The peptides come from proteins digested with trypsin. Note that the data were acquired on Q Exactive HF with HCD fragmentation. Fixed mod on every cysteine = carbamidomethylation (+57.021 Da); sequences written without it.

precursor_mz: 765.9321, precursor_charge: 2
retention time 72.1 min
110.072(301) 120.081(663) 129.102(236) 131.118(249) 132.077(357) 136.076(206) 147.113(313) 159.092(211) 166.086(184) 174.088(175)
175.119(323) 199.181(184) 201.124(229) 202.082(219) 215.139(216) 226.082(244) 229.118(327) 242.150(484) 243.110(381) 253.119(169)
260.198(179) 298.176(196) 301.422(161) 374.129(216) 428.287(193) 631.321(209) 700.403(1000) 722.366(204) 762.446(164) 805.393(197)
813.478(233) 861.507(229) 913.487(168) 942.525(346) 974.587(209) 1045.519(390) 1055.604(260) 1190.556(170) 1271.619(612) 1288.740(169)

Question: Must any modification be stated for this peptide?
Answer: Yes (oxidation on M8).

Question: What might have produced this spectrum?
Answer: NQSNLLVM[Oxidation]EILLK [99%]

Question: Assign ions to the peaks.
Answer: 129.102 [y1-H2O] | 147.113 [y1] | 226.082 [b2-NH3] | 243.110 [b2] | 260.198 [y2] | 700.403 [y12-NH3(2+)] | 762.446 [y6] | 861.507 [y7] | 974.587 [y8] | 1045.519 [b9] | 1288.740 [y11]

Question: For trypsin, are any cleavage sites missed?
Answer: No missed cleavages.